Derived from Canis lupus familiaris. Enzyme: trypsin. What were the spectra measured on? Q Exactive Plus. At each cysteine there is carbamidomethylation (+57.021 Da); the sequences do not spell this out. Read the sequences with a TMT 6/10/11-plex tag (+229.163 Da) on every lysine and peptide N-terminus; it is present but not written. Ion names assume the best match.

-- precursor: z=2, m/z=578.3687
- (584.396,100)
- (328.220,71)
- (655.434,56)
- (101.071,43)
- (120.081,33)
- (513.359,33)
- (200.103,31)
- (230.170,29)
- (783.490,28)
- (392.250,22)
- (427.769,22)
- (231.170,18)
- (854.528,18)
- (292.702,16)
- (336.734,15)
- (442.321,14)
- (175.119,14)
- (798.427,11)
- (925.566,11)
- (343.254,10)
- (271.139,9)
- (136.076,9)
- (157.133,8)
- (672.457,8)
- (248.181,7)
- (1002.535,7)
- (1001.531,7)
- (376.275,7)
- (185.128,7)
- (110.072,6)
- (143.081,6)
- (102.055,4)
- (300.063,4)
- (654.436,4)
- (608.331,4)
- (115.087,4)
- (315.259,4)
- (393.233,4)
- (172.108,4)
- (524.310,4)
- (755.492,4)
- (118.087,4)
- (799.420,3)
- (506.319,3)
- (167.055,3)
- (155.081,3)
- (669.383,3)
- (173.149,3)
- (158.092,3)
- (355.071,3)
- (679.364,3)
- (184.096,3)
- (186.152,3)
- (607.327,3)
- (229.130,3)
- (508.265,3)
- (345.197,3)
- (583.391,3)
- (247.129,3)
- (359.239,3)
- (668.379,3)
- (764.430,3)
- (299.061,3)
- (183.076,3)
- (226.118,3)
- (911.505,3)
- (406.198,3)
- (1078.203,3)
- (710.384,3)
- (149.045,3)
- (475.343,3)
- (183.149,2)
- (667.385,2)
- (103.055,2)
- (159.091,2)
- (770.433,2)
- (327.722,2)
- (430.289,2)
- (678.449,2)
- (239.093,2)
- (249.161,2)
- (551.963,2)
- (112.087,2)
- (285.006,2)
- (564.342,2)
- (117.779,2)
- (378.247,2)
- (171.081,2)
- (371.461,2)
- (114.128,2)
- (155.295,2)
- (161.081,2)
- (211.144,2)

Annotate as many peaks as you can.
{"y1": 118.087, "y2": 231.170, "b1": 343.254, "b2": 442.321, "b3": 513.359, "b4": 584.396, "b5": 655.434, "b6": 783.490, "b7": 854.528, "b8": 925.566, "a1": 315.259, "a6": 755.492, "internal AAQ": 271.139, "Q immonium": 101.071, "cleaved tag": 230.170}

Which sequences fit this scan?
1) LVAAAQAALV	0.99

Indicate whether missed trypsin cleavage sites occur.
Missed cleavages: none.